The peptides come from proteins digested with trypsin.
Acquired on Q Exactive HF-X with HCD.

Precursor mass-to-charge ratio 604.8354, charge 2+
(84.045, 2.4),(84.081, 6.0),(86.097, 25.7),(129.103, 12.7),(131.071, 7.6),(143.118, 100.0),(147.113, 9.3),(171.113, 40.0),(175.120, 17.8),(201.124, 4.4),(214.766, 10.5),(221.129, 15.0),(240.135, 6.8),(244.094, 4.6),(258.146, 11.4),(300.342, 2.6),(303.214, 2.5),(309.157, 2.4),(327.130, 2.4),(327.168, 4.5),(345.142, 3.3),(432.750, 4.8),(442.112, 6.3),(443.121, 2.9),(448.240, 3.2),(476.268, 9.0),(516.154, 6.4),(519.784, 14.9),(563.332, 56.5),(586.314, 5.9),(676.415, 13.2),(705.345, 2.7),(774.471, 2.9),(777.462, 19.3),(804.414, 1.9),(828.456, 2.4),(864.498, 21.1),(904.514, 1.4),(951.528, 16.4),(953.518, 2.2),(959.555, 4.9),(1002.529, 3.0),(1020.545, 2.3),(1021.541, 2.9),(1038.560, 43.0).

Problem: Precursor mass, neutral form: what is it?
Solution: 1207.656 Da, obtained as 2 × (m/z − 1.00728).

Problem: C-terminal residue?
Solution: R = arginine.

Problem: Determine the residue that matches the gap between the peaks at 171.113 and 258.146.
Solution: Subtraction gives 87.033, which matches the residue mass of serine (S) (87.032).

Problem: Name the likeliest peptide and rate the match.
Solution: GISSSTLPYKR (confidence 99%)

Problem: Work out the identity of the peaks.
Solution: 175.120 = y1, 303.214 = y2, 563.332 = y4, 676.415 = y5, 777.462 = y6, 864.498 = y7, 432.750 = y7^2, 951.528 = y8, 476.268 = y8^2, 1038.560 = y9, 519.784 = y9^2, 171.113 = b2, 258.146 = b3, 1020.545 = y9-H2O, 1021.541 = y9-NH3, 240.135 = b3-H2O, 327.168 = b4-H2O, 143.118 = a2, 201.124 = internal-IS, 84.081 = K-NH3 immonium, 86.097 = L/I immonium